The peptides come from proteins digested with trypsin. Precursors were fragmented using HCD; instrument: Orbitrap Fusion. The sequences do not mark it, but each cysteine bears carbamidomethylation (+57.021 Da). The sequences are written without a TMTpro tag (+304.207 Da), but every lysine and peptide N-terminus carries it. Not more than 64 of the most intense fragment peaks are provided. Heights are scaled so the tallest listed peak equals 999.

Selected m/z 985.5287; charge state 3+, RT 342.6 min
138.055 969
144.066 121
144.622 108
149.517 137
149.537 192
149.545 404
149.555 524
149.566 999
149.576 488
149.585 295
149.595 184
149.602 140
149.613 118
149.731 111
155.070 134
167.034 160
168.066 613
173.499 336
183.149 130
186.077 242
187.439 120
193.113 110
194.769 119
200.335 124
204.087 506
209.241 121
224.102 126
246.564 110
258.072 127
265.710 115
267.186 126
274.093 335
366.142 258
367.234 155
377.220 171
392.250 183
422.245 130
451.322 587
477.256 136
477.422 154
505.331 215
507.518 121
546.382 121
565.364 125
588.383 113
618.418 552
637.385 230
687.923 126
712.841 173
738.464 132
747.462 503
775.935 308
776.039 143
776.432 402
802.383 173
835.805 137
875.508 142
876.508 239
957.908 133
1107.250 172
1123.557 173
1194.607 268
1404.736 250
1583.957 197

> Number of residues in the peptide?
Residues: 21.

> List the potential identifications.
SLIEQ[Deamidated]CSAPLPPSIFMELANK (firm)

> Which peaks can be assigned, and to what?
392.25: b1, 451.32: y1, 505.33: b2, 565.36: y2, 618.42: b3, 747.46: b4, 775.94: y11²⁺, 776.43: y11²⁺ 13C, 876.51: b5, 1123.56: b7, 1194.61: b8, 1404.74: b10